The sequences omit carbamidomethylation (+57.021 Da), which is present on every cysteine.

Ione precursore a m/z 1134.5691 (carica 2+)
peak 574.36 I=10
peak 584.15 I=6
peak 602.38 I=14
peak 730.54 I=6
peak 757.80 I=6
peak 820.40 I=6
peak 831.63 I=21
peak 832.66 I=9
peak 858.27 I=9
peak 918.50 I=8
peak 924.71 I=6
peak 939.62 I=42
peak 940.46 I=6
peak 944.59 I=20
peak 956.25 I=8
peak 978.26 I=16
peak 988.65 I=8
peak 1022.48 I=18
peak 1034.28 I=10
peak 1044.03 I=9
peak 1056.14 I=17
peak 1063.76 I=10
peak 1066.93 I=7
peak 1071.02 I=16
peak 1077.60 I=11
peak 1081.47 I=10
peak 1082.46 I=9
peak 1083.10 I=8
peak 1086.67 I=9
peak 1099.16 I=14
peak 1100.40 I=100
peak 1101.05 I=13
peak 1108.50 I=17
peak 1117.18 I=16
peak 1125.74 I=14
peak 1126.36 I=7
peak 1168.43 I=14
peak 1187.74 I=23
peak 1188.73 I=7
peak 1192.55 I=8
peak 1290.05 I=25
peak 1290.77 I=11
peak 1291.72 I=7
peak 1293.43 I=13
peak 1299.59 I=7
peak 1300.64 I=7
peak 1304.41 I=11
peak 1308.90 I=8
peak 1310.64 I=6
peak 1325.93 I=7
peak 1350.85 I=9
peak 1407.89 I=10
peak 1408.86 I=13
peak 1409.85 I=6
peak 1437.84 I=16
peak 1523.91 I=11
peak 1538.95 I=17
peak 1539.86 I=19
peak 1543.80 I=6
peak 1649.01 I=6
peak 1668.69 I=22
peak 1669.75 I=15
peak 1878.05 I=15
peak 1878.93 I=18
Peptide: GGYLPIEMGYSGVITQGGGGQVK 99%
Formula: C100H158N26O32S; Calculated monoisotopic mass: 2267.1256 Da; Error: -0.9 ppm; Share of listed intensity explained: 47%; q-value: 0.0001; Species: Eubacterium limosum; Residues whose order the peaks leave open: Y3-L4, P5-M8, G12-V13, T15-Q16, G17-K23
Explained peaks: 602.38 -> y7+, 831.63 -> y9+, 832.66 -> y9+ iso1, 918.50 -> b9+, 939.62 -> y19++, 944.59 -> y10+, 1063.76 -> b10-H2O+, 1077.60 -> y21++, 1081.47 -> b10+, 1082.46 -> b10+ iso1, 1100.40 -> y12+, 1125.74 -> precursor-H2O++, 1168.43 -> b11+, 1187.74 -> y13+, 1188.73 -> y13+ iso1, 1350.85 -> y14+, 1407.89 -> y15+, 1437.84 -> b14+, 1538.95 -> y16+ or b15+, 1649.01 -> b16-H2O+, 1878.05 -> y19+, 1878.93 -> y19+ iso1

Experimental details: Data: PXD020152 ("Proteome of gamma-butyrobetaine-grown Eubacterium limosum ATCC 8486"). Taxon: Eubacterium limosum. Conditions of this sample: strain: ATCC 8486; genome: CP019962.1; material: cells; treatment: gamma-butyrobetaine as growth substrate; dose: 50 mM; medium: defined anaerobic low salt medium. Proteolytic enzyme: trypsin. The data come from Orbitrap Fusion. The fragment scans are low resolution (about ±0.5 m/z).